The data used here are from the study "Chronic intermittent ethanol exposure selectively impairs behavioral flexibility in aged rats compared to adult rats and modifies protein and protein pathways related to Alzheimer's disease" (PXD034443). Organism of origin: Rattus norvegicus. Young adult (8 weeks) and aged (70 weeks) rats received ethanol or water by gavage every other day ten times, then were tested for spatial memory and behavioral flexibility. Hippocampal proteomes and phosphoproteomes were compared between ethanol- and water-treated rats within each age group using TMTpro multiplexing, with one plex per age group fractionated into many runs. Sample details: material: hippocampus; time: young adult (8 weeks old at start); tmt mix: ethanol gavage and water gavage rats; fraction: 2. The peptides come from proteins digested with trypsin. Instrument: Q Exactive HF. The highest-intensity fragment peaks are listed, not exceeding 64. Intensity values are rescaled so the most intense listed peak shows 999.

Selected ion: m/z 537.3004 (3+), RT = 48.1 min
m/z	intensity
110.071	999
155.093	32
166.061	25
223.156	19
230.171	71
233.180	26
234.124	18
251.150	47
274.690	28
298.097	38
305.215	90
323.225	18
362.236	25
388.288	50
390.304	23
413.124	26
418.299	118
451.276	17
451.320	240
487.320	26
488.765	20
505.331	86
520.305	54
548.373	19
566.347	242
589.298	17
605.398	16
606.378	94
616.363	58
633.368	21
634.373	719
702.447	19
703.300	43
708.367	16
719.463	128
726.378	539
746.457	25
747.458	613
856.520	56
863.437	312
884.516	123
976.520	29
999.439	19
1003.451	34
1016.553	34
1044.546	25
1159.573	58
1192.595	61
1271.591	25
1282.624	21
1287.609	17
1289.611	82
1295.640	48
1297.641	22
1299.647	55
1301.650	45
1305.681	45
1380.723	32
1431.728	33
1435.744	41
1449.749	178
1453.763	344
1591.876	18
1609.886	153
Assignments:
m/z 451.320: y1
m/z 566.347: y2
m/z 726.378: y3
m/z 863.437: y4
m/z 976.520: y5
m/z 488.765: y5²⁺
m/z 1192.595: y7
m/z 418.299: b1
m/z 505.331: b2
m/z 634.373: b3
m/z 747.458: b4
m/z 884.516: b5
m/z 1044.546: b6
m/z 1159.573: b7
m/z 708.367: y3-H2O
m/z 487.320: b2-H2O
m/z 616.363: b3-H2O
m/z 390.304: a1
m/z 606.378: a3
m/z 719.463: a4
m/z 856.520: a5
m/z 1016.553: a6
m/z 1609.886: prec
m/z 223.156: internal LH-CO
m/z 251.150: internal LH
m/z 298.097: internal HC(cam)
m/z 413.124: internal HC(cam)D
m/z 110.071: H immonium
m/z 305.215: cleaved tag
Proposed sequence: (tmtpro)-LSELHC(cam)DK(tmtpro) (very strong)
PTMs: a TMTpro tag on the N-terminus, carbamidomethylation on C6 and a TMTpro tag on K8; Calculated mass: 1608.8791 Da; Intensity explained: 76%; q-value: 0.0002